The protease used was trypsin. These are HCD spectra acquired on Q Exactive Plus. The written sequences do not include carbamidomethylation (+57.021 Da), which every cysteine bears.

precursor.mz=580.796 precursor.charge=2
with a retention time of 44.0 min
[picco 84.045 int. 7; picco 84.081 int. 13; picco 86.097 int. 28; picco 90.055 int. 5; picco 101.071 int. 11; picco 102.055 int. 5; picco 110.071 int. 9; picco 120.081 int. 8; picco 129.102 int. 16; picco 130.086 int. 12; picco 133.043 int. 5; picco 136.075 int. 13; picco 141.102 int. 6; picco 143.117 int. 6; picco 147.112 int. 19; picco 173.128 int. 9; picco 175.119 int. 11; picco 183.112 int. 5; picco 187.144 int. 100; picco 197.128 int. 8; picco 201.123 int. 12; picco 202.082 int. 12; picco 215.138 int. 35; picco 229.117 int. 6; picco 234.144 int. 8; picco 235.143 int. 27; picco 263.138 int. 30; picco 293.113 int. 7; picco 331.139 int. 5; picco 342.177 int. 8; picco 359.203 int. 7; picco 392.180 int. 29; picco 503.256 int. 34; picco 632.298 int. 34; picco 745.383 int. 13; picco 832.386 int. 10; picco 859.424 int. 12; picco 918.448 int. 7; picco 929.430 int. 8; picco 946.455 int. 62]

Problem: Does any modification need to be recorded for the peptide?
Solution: No, none.

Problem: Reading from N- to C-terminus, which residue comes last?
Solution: Arginine (R).

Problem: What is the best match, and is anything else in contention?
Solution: TISNLEGSPSR
Reliability: very strong, 99%

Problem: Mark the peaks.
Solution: 175.119 y1, 359.203 y3, 503.256 y5, 632.298 y6, 745.383 y7, 859.424 y8, 946.455 y9, 215.138 b2, 342.177 y3-NH3, 929.430 y9-NH3, 197.128 b2-H2O, 187.144 a2, 173.128 IS-CO internal, 183.112 IS-H2O internal, 201.123 IS internal, 202.082 SN internal, 84.045 E-H2O immonium, 86.097 L/I immonium, 102.055 E immonium

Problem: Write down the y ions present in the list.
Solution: y1, y3, y5, y6, y7, y8 and y9.

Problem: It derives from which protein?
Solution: ERC protein 2 (Erc2, Q6PH08), residues 7 to 17.